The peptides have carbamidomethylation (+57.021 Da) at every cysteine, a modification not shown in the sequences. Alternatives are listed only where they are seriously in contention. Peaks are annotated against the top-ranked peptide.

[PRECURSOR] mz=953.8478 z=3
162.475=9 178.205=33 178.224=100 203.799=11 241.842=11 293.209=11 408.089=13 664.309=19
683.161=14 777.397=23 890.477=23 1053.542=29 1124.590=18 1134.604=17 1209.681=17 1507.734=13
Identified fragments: 664.309 [y5], 777.397 [y6], 890.477 [y7], 1053.542 [y8], 1124.590 [y9], 1209.681 [b10]
Call: TLLLK(gg)SPDVQPISASAAYILSEICR, probability 90%
Monoisotopic mass: 2858.5212 Da
Precursor error: +0.1 ppm
Matched intensity: 36%
Bonds covered: 6 of 24
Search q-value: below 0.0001
Organism: Homo sapiens

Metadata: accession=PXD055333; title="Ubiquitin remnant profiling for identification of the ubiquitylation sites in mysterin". The origin of the sample is Homo sapiens. Enzymatic digestion was performed using trypsin. MS instrument: Orbitrap Fusion Lumos | fragmentation: HCD.